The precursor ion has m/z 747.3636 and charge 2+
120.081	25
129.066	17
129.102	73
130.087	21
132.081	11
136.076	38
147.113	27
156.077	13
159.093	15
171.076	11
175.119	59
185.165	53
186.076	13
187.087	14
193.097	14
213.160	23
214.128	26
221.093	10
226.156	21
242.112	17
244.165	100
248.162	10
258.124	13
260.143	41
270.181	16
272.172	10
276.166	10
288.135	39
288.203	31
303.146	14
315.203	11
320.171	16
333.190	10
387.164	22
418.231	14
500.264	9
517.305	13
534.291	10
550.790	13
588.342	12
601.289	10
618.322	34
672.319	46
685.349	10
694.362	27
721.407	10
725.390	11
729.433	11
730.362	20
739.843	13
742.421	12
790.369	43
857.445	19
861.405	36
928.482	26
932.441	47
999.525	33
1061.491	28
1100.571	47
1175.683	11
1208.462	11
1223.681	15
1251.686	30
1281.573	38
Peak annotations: 136.076: imm. Y, 175.119: y1, 185.165: a2, 213.160: b2, 270.181: b3, 333.190: y3, 601.289: y6-NH3, 618.322: y6, 790.369: y8, 861.405: y9, 932.441: y10, 1061.491: y11, 1281.573: y13
Sequences that fit:
* LVGYEAAGDGVETGR | 99%
PTMs: none; Elemental formula: C63H100N18O24; Explained intensity: 29%; Backbone bonds with an ion: 9 of 14; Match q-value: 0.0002; Stretches of unproven order: L1-V2, G8-D9, G10-E12, T13-G14

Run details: Peptides were produced with trypsin as the protease. How were the spectra acquired? On Q Exactive HF, using HCD.